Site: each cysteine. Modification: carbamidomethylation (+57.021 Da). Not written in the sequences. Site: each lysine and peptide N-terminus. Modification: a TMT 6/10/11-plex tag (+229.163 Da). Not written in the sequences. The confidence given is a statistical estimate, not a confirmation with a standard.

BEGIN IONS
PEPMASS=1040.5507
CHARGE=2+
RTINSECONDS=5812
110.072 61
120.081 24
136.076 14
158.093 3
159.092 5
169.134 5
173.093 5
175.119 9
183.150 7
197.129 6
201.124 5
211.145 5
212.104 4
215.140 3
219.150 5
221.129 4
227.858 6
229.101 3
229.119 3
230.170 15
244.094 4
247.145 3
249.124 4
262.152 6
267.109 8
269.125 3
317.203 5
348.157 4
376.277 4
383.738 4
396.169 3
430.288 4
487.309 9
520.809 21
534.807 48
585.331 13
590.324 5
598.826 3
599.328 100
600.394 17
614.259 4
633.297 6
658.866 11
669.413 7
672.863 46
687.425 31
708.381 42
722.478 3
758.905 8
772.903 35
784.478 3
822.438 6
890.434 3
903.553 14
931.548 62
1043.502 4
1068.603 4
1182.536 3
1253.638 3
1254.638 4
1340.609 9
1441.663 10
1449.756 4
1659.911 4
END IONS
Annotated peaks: {"317.203": "b1+ +S", "430.288": "b2+ +L", "487.309": "b3+ +G", "600.394": "b4+ +I", "687.425": "b5+ +S", "784.478": "b6+ +P", "931.548": "b7+ +F", "1068.603": "b8+ +H", "534.807": "b8++", "599.328": "b9++ +E", "672.863": "b10++ +F", "708.381": "b11++ +A", "772.903": "b12++ +E", "822.438": "b13++ +V", "173.093": "y2-H2O+", "669.413": "b5-H2O+", "590.324": "b9-H2O++", "903.553": "a7+", "201.124": "internal-IS", "219.150": "internal-VF-CO", "221.129": "internal-FT-CO", "229.119": "internal-EV", "247.145": "internal-VF", "249.124": "internal-FT", "267.109": "internal-HE", "348.157": "internal-EFA", "110.072": "immonium H", "120.081": "immonium F", "230.170": "whole tag"}
Peptide call: SLGISPFHEFAEVVFTA 99%
PTMs: only the fixed ones
Chemical formula: C96[13C]4H147N20[15N]O27
Theoretical neutral mass: 2079.0880 Da
Mass error: -0.5 ppm
Residues the ladder does not order: V14-A17

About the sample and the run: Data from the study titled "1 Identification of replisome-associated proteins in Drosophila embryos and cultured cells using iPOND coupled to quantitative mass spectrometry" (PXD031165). Source organism: Drosophila melanogaster. The sample: extract: iPOND streptavidin pull-down of EdU-labelled nascent chromatin; multiplexed conditions: EdU pulse and thymidine chase replicates. enzyme=trypsin. The fragments were produced by HCD.